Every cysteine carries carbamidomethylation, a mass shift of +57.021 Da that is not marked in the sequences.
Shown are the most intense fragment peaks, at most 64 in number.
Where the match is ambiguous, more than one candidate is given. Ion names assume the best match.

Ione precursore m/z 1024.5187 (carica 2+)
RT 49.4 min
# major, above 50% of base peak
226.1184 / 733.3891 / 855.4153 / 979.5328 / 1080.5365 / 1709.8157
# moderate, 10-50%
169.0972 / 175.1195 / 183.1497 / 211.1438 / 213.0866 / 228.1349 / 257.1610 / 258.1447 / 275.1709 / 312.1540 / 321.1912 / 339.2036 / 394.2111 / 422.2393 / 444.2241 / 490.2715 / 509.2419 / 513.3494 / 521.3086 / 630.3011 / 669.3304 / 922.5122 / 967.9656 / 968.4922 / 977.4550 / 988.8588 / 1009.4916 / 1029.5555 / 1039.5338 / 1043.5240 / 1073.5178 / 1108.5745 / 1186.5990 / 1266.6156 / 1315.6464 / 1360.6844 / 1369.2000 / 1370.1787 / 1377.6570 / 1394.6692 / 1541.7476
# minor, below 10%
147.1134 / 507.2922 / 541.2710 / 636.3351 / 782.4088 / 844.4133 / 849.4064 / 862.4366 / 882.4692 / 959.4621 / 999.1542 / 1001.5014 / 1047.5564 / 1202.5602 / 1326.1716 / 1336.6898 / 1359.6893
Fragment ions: 147.1134 is y1, 275.1709 is y2, 422.2393 is y3, 521.3086 is y4, 636.3351 is y5, 733.3891 is y6, 862.4366 is y7, 1009.4916 is y8, 1080.5365 is y9, 1266.6156 is y10, 1394.6692 is y11, 1541.7476 is y12, 1709.8157 is y14, 855.4153 is y14^2, 967.9656 is y16^2, 211.1438 is b2, 339.2036 is b3, 507.2922 is b5, 782.4088 is b7, 968.4922 is b8, 1039.5338 is b9, 1186.5990 is b10, 1315.6464 is b11, 257.1610 is y2-H2O, 258.1447 is y2-NH3, 844.4133 is y7-H2O, 1377.6570 is y11-NH3, 959.4621 is y16-NH3^2, 321.1912 is b3-H2O, 490.2715 is b5-NH3, 183.1497 is a2, 169.0972 is internal PA, 213.0866 is internal PD, 226.1184 is internal PQ, 312.1540 is internal PDV, 394.2111 is internal PQPA, 444.2241 is internal QPAF, 630.3011 is internal PAFQW, 669.3304 is internal PQPAFQ
Hits: {"IPQPAFQWAFEPDVFQK": "near certain, 99%"}
Modified residues: none; Chemical formula: C100H138N22O25; Theoretical neutral mass: 2047.0203 Da; Matched intensity: 70%; Bond coverage: 15 of 16; Source protein: Superkiller complex protein 2 (SKIC2, Q15477); Residues whose order the peaks leave open: P4-A5

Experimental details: Taxonomy: Homo sapiens. Method used for fragmentation: HCD.